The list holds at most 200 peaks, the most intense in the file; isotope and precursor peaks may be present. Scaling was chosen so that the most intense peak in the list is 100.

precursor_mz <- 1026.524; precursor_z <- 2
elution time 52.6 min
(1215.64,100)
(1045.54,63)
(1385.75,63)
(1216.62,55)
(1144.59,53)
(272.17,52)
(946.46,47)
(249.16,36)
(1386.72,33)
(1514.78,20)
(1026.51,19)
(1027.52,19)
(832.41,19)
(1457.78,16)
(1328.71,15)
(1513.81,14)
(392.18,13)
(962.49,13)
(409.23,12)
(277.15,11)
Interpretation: YIDFGAGIAVVNTGHQHPR - 99%
Mods: none; Calculated mass: 2051.0337 Da; Neutral mass: 2051.033 Da; Order not fixed by the main ion series: Y1-I2, G5-A6, T13-Q16, P18-R19
Fragment annotation: 272.17 (y2); 409.23 (y3); 832.41 (y7); 946.46 (y8); 1045.54 (y9); 1144.59 (y10); 1215.64 (y11); 1328.71 (y12); 1385.75 (y13); 1513.81 (y15); 277.15 (b2); 392.18 (b3); 249.16 (a2)

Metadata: The sample analysed here came from Hyphomicrobium sp. MC8b. The enzyme used for digestion was trypsin. Tandem mass spectra were obtained on Q Exactive HF.